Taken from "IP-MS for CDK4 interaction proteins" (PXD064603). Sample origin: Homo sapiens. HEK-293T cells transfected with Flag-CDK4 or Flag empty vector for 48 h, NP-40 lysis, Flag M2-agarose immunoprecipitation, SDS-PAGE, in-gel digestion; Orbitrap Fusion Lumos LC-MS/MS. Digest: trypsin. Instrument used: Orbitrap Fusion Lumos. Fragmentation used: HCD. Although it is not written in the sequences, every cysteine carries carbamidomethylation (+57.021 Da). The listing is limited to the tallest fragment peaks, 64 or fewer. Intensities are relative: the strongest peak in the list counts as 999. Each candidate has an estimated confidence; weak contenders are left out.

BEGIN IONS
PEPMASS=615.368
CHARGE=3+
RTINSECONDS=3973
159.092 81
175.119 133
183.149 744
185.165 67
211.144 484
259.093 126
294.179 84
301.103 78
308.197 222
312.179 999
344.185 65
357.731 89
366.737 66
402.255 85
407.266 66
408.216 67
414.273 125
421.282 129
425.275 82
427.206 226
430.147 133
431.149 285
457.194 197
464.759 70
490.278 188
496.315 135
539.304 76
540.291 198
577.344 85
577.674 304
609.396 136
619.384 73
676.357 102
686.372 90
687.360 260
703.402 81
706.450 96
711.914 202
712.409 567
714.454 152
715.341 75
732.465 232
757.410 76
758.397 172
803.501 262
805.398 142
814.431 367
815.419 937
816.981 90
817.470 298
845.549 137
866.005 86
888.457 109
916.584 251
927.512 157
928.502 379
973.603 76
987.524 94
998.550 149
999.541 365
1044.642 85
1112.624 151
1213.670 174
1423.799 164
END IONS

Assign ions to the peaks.
175.119 [y1]; 312.179 [y2]; 427.206 [y3]; 540.291 [y4]; 687.360 [y5]; 344.185 [y5++]; 758.397 [y6]; 815.419 [y7]; 408.216 [y7++]; 928.502 [y8]; 464.759 [y8++]; 999.541 [y9]; 1112.624 [y10]; 1213.670 [y11]; 1423.799 [y13]; 712.409 [y13++]; 817.470 [y15++]; 866.005 [y16++]; 577.674 [y16+++]; 211.144 [b2]; 308.197 [b3]; 421.282 [b4]; 732.465 [b7]; 845.549 [b8]; 916.584 [b9]; 703.402 [y13-H2O++]; 714.454 [b7-H2O]; 183.149 [a2]; 425.275 [int LPLT]; 496.315 [int PLTLA]; 609.396 [int PLTLAL]; 619.384 [int PPLPLT]

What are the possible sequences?
LPPLPLTLALGAFLN[+0.9840]HR, probability 99%